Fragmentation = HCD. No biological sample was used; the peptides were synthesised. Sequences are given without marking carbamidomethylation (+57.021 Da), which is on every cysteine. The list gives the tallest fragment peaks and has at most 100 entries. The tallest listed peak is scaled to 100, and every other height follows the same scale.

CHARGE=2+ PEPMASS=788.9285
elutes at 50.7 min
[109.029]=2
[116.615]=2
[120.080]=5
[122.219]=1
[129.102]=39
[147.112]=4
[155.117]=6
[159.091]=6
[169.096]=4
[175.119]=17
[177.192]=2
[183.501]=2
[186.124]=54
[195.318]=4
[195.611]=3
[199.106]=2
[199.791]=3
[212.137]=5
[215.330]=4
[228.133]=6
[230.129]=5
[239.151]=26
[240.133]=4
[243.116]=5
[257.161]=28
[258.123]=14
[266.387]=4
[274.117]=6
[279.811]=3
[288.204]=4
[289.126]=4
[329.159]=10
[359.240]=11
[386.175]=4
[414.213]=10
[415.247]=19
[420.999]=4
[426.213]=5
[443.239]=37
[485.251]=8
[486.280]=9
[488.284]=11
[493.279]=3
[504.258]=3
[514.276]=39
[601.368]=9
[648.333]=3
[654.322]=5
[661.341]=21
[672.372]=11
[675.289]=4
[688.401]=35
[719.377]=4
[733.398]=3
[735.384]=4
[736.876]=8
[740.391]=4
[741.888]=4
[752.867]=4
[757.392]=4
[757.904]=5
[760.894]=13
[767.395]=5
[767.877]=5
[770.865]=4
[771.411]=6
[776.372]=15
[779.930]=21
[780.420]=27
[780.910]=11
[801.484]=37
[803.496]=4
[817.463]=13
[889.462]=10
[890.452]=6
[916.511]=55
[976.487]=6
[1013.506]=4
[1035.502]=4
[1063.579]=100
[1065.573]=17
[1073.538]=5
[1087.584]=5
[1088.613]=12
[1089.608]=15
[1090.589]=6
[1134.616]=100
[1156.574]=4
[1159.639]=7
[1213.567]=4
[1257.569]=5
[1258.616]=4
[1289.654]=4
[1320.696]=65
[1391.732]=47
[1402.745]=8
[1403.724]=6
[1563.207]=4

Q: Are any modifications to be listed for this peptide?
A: Modifications to report: none.

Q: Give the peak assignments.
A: 120.08 immonium F, 159.09 immonium W, 169.10 b(2)-NH3, 175.12 y(1), 186.12 b(2), 230.13 AW-CO internal, 239.15 b(3)-H2O, 240.13 b(3)-NH3, 257.16 b(3), 258.12 AW internal, 288.20 y(2), 329.16 AWA internal, 359.24 y(3), 415.25 a(4), 426.21 b(4)-NH3, 443.24 b(4), 486.28 a(5), 488.28 y(4), 514.28 b(5), 601.37 y(5), 661.34 b(6), 688.40 y(6), 776.37 b(7), 779.93 parent-H2O 2+, 780.42 parent-NH3 2+, 801.48 y(7), 889.46 b(8), 916.51 y(8), 976.49 b(9), 1063.58 y(9), 1134.62 y(10), 1289.65 b(12), 1320.70 y(11), 1391.73 y(12), 1402.75 b(13)

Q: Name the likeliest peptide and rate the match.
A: GKAWAFDLSLEALR (confident, 99%)